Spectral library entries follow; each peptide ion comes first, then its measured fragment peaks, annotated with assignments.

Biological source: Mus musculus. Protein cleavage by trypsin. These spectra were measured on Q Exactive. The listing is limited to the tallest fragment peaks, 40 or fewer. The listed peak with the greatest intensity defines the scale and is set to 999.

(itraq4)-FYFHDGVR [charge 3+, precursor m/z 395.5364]
110.0710   999 [H immonium];
112.0870   34 [R-NH3 immonium];
120.0810   402 [F immonium];
129.1020   89;
136.0760   177 [Y immonium];
140.0320   124;
145.1090   244 [whole tag];
158.0920   180 [y1-NH3];
168.0270   40;
175.1190   468 [y1];
210.0410   39;
216.1460   49;
246.1570   37;
253.0930   59 [int(HD)];
257.1610   34 [y2-NH3];
264.1830   88 [a1];
271.1760   37;
274.1520   50;
283.1440   60 [y5-H2O 2+];
291.2140   69;
292.1510   64 [y5 2+];
292.1780   273 [b1];
296.1720   59;
314.1820   42 [y3-NH3];
331.2090   530 [y3];
387.2360   49;
416.2610   48;
427.2460   43 [a2];
429.2090   45 [y4-NH3];
446.2360   227 [y4];
455.2410   126 [b2];
501.3230   42;
515.3740   59;
529.3460   31;
559.2850   46;
574.3150   93 [a3];
583.2950   69 [y5];
602.3100   57 [b3];
626.4040   32;
644.4170   145
Match confidence: secure, 99%

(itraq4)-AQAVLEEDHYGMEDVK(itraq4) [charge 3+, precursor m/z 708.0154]
110.0710   999 [H immonium];
136.0760   275 [Y immonium];
145.1080   362 [whole tag];
175.1190   578;
200.1030   113 [int(QA)];
216.1460   130 [b1];
233.1640   132;
246.1270   130;
271.1400   113;
274.1220   143;
291.2140   834 [y1];
344.2050   205 [b2];
348.2350   104;
390.2830   884 [y2];
415.2420   731 [b3];
421.1900   319;
431.2070   339;
457.2890   200;
486.3160   123 [a4];
505.3110   155 [y3];
514.3100   742 [b4];
525.2870   136;
555.2890   164;
556.3570   361;
569.2870   111 [b9 2+];
617.3770   133;
627.3950   518 [b5];
634.3540   130 [y4];
691.3610   144;
728.3340   111;
741.4380   442;
756.4380   204 [b6];
822.4150   520 [y6];
875.4560   132;
942.4390   130;
985.4810   309 [y7];
1000.5070   353 [b8];
1039.4919   541;
1109.5520   175;
1270.5790   107
Match confidence: secure, 99%

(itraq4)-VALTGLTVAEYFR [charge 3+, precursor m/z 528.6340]
120.0810   91 [F immonium];
136.0760   95 [Y immonium];
143.1180   48 [int(GL-CO)];
145.1080   52 [whole tag];
158.0920   46 [y1-NH3];
171.1130   41 [int(GL)];
173.1280   162 [int(TV-CO)];
175.1190   183 [y1];
201.0870   63 [int(AE)];
201.1230   37 [int(TV)];
244.1770   66 [b1];
254.1500   52;
256.1710   48;
283.1440   55;
284.6820   43;
291.2140   41;
305.1600   135 [y2-NH3];
315.2150   167 [b2];
322.1870   66 [y2];
364.1500   47 [int(AEY)];
391.7480   73;
400.3040   113 [a3];
400.7530   73;
427.2840   146;
428.2990   260 [b3];
468.2230   75 [y3-NH3];
485.2500   285 [y3];
511.3360   150 [b4-H2O];
542.3410   40;
568.3580   220 [b5-H2O];
586.3680   576 [b5];
596.2830   48 [y4-H2O];
614.2930   346 [y4];
671.4580   80 [a6];
685.3300   999 [y5];
699.4530   189 [b6];
782.4900   283 [b7-H2O];
784.3990   308 [y6];
800.5000   76 [b7];
885.4460   165 [y7]
Match confidence: secure, 99%

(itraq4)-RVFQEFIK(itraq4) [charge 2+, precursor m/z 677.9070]
110.0710   170;
120.0810   575 [F immonium];
145.1080   187 [whole tag];
158.0920   238;
175.1190   713;
190.0970   199;
198.1070   224;
284.1830   188;
291.2150   994 [y1];
305.1600   617;
310.1390   448;
322.1870   126;
328.1500   222;
338.1340   355;
356.1450   451;
383.2530   129 [b2-NH3];
404.2990   265 [y2];
423.2350   180;
457.2080   150;
485.2030   126;
530.3210   118 [b3-NH3];
551.3680   191 [y3];
633.2980   226;
658.3790   139 [b4-NH3];
659.3150   128;
669.3950   384 [parent-NH3 2+];
680.4090   108 [y4];
776.4540   179 [a5];
787.4220   232 [b5-NH3];
804.4490   333 [b5];
923.5240   164 [a6];
934.4920   132 [b6-NH3];
951.5180   215 [b6];
955.5380   120 [y6];
1036.6060   304 [a7];
1054.6060   137 [y7];
1064.6030   120 [b7];
1082.6121   374;
1193.6820   259;
1210.7070   999
Match confidence: secure, 99%

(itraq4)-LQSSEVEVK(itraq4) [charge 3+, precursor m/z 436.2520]
102.0550   153 [E immonium];
110.0710   344;
120.0810   204;
136.0760   245;
145.1080   234 [whole tag];
158.0920   85;
163.1190   244;
175.1190   265;
183.1130   149;
201.1230   115;
220.6170   84;
258.1930   118 [b1];
260.1360   186;
274.1520   66;
289.2110   74;
291.2150   999 [y1];
301.1990   68;
386.2520   110 [b2];
388.1950   239;
390.2830   405 [y2];
404.2990   134;
420.2020   116;
455.2740   119 [b3-H2O];
459.2680   82;
460.1980   82;
473.2850   99 [b3];
501.3160   229 [y3-H2O];
502.2730   79;
519.3260   177 [y3];
524.2970   86;
531.2340   82;
542.3060   164 [b4-H2O];
548.2610   99;
560.3160   88 [b4];
565.2480   74;
612.4310   84;
614.4360   124;
671.3480   146 [b5-H2O];
689.3600   230 [b5];
695.3290   123
Match confidence: secure, 99%

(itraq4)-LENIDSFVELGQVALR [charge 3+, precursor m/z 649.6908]
120.0810   662 [F immonium];
136.0760   75;
145.1080   96 [whole tag];
175.1190   273 [y1];
183.1490   121;
186.0870   102 [int(GQ)];
211.1440   85;
229.1180   93 [int(ID)];
258.1930   97 [b1];
288.2030   95 [y2];
291.2150   243;
299.1710   82 [int(LGQ)];
348.2370   159;
359.2400   179 [y3];
387.2360   74 [b2];
404.2990   84;
438.2830   142;
441.3020   281;
458.3090   148 [y4];
461.3210   145;
501.2790   374 [b3];
574.4050   161;
586.3680   232 [y5];
614.3660   295 [b4];
643.3890   999 [y6];
729.3900   440 [b5];
743.3710   274;
756.4730   481 [y7];
784.5420   131;
798.4120   514 [b6-H2O];
816.4220   510 [b6];
856.4540   204;
867.5050   81 [y8-H2O];
881.5950   166;
885.5150   567 [y8];
935.4970   100 [a7];
945.4800   305 [b7-H2O];
963.4910   219 [b7];
984.5840   160 [y9];
1062.5590   87 [b8]
Match confidence: secure, 99%